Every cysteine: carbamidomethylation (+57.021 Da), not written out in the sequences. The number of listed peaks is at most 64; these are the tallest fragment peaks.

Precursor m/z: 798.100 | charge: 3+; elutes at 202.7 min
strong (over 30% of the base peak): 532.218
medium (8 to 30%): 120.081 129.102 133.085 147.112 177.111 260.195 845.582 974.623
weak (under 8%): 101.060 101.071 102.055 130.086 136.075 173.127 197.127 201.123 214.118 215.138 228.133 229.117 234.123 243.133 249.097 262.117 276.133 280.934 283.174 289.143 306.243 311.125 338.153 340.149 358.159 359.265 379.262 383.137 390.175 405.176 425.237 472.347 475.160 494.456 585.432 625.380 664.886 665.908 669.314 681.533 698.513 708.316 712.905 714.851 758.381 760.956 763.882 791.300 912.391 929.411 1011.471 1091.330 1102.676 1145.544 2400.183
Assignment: ELDINTDGAVNFQEFLILVIK at M+1 0.85
Modified residues: none
Formula: C110H175N25O34
Theoretical neutral mass: 2390.2733 Da
Bond coverage: 13 of 20
Protein: Protein S100-A8 (S100A8, P05109)
Residues: 57-77
Taxon: Homo sapiens
Peak identities: 147.11 = y1+, 260.20 = y2+, 359.27 = y3+, 472.35 = y4+, 585.43 = y5+, 698.51 = y6+, 845.58 = y7+, 974.62 = y8+, 1102.68 = y9+, 625.38 = y10++, 243.13 = b2+, 358.16 = b3+, 929.41 = b9+, 129.10 = y1-H2O+, 130.09 = y1-NH3+, 340.15 = b3-H2O+, 912.39 = b9-NH3+, 102.06 = a1+, 215.14 = a2+, 228.13 = int GAV, 390.18 = int NFQ, 405.18 = int FQE, 101.07 = Imm-Q, 120.08 = Imm-F

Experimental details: The origin of the sample is Homo sapiens. The sample: strain: K562; material: nuclei; treatment: none (non-crosslinked control); extract: serial poly(A) RNA interactome capture; method: nanoLC-MS/MS Q Exactive Plus, data-dependent; fraction: strong anion exchange pH 8. Enzymatic digestion was performed using trypsin. Fragmentation | HCD.